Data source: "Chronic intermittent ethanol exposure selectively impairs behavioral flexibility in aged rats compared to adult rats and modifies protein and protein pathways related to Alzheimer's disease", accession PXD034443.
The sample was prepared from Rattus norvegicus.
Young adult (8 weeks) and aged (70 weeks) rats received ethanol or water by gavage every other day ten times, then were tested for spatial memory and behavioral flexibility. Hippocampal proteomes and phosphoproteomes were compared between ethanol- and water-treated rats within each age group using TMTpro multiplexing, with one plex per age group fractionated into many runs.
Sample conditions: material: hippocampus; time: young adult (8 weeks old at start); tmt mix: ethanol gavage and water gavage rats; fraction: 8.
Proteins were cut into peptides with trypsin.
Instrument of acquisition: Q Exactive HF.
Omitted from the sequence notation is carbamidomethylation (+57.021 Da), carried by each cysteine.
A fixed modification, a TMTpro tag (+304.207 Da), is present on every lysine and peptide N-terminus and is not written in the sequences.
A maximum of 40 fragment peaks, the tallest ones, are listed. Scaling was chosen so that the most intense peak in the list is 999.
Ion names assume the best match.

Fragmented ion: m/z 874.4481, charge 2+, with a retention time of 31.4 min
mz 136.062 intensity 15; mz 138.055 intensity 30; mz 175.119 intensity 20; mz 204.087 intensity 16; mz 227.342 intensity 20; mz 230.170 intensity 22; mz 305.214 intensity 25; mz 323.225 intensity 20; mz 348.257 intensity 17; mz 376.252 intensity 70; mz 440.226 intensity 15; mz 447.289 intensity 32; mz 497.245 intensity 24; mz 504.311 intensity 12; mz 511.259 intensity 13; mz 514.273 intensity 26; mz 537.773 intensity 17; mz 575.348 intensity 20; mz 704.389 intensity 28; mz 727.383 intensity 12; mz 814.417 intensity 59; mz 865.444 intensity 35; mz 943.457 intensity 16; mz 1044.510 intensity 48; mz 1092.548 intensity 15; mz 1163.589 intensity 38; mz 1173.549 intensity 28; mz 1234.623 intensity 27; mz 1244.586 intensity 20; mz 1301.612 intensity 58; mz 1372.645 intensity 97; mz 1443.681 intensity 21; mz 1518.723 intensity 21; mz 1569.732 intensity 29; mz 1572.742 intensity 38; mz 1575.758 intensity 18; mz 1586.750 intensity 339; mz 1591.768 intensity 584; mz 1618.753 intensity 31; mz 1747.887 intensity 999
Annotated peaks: y1 +R = 175.119, y5 = 514.273, y8 +AAA = 727.383, y9 +S = 814.417, y10 +E = 943.457, y11 +T = 1044.510, y12 +E = 1173.549, y13 +A = 1244.586, y14 +G = 1301.612, y15 +A = 1372.645, b1 +A = 376.252, b2 +A = 447.289, b3 +G = 504.311, b4 +A = 575.348, b5 +E = 704.389, b9 = 1092.548, b10 +A = 1163.589, b11 +A = 1234.623, y4-17 = 440.226, y5-17 = 497.245, a1 = 348.257, precursor-18(2+) = 865.444, precursor = 1747.887, cleaved tag = 305.214
Candidate: AAGAETESAAAGPQGR
Estimated confidence: 99%
Calculated monoisotopic mass: 1746.8821 Da
Precursor mass error: -0.3 ppm
Explained intensity: 58%
Observed mass: 1746.882 Da